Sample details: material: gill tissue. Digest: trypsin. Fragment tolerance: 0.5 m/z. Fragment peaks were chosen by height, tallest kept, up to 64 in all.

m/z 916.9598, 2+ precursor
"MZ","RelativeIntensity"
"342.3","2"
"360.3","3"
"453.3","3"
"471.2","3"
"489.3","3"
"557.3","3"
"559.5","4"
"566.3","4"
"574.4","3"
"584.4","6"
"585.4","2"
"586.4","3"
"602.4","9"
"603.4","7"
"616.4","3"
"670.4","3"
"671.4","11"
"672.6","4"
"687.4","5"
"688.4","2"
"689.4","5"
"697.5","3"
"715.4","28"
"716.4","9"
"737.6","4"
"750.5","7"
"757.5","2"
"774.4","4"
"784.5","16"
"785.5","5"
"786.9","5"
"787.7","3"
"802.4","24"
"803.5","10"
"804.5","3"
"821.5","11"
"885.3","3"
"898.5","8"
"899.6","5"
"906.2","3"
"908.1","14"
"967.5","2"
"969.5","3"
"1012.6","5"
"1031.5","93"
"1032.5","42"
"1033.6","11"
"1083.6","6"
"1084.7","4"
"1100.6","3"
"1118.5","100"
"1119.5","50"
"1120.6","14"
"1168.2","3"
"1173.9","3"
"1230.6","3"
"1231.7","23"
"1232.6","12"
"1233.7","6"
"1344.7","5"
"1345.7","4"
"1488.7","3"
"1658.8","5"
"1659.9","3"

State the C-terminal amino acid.
Arginine, i.e. R.

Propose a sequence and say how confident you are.
MEVELLSPIAM[Oxidation]EEGLR, almost certain

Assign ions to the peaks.
y10+ (1118.5), y9+ (1031.5), y10+ isotope (1119.5), y9+ isotope (1032.5), b6+ (715.4), b7+ (802.4), y11+ (1231.7), b7-H2O+ (784.5), precursor-H2O++ (908.1), y11+ isotope (1232.6), y7+ (821.5), b7+ isotope (803.5), b5+ (602.4), b6+ isotope (716.4), y5+ (603.4), y6+ (750.5), b5-H2O+ (584.4), b10+ (1083.6), b9+ (1012.6), y12+ (1344.7), b7-H2O+ isotope (785.5), b15+ (1658.8), a6+ (687.4), y13++ (737.6), a7+ (774.4), b10+ isotope (1084.7), y12+ isotope (1345.7), b4-H2O+ (471.2), a5+ (574.4), b15+ isotope (1659.9), b11+ (1230.6), b4+ (489.3), y11++ (616.4), b6-H2O+ (697.5), b13+ (1488.7), b3+ (360.3), y10-H2O+ (1100.6), y5-NH3+ (586.4), b3-H2O+ (342.3)